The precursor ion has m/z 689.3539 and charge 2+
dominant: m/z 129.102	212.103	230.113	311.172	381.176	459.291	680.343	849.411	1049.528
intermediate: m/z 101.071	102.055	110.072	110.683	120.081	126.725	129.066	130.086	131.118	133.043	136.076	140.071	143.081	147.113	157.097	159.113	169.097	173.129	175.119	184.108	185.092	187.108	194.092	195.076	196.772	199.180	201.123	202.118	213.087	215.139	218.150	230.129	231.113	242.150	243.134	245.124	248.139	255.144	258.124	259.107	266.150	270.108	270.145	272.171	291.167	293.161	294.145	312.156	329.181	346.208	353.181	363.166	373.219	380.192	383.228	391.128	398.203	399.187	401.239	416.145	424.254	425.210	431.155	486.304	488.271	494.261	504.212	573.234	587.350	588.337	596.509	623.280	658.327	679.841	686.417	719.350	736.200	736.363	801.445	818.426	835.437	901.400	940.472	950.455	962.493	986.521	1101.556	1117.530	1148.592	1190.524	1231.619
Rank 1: QTVSLC[Carbamidomethyl]TELQAK
Assignment confidence: very strong
PTMs: carbamidomethylation on C6
Calculated monoisotopic mass: 1376.6970 Da
Matched intensity: 45%
Bonds covered: 9 of 11
Source protein: Coiled-coil-helix-coiled-coil-helix domain containing 6b (A0A8C4DQD6)
Protein positions: 186-197
Assignments: y1 (147.113), y2 (218.150), y3 (346.208), y4 (459.291), y5 (588.337), y7 (849.411), y7^2+ (425.210), y8 (962.493), y9 (1049.528), y10 (1148.592), b2 (230.113), b3 (329.181), y1-H2O (129.102), y1-NH3 (130.086), y2-NH3 (201.123), b2-H2O (212.103), b2-NH3 (213.087), b3-H2O (311.172), b3-NH3 (312.156), b4-H2O (398.203), b4-NH3 (399.187), b8-H2O (901.400), a1 (101.071), a2 (202.118), precursor-H2O^2+ (680.343), internal-C[Carbamidomethyl]TE (391.128), internal-TVSL (401.239), internal-LC[Carbamidomethyl]TE (504.212), E immonium (102.055), C(cam) immonium (133.043)

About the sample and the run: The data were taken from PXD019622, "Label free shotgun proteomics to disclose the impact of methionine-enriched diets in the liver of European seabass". Source species: Dicentrarchus labrax. Conditions of this sample: material: liver; time: 85 days of feeding. Digested with trypsin. Acquisition was done on Q Exactive.